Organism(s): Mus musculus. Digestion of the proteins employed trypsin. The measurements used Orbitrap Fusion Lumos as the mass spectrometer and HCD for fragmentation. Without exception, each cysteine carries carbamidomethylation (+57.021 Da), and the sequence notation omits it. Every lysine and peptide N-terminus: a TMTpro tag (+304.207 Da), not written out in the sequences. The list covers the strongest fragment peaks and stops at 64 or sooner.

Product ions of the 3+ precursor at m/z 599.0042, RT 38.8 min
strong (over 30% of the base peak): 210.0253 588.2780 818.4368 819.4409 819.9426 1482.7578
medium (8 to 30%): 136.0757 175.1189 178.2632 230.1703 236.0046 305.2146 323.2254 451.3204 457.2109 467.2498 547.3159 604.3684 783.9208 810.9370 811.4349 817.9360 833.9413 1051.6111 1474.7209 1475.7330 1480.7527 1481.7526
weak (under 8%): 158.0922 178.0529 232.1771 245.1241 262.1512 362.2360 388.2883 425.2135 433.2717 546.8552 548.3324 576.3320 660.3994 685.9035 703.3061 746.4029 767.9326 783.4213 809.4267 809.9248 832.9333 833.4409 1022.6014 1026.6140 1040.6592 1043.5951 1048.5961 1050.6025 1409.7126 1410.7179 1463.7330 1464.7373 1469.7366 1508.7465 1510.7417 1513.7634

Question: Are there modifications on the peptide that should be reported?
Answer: No, none to report.

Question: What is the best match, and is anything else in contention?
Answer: GANLKDYYSR (99%)

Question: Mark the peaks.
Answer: {"175.12": "y1", "262.15": "y2", "425.21": "y3", "588.28": "y4", "703.31": "y5", "362.24": "b1", "433.27": "b2", "547.32": "b3", "660.40": "b4", "546.86": "b5++", "604.37": "b6++", "685.90": "b7++", "158.09": "y1-NH3", "245.12": "y2-NH3", "136.08": "imm(Y)", "305.21": "intact tag"}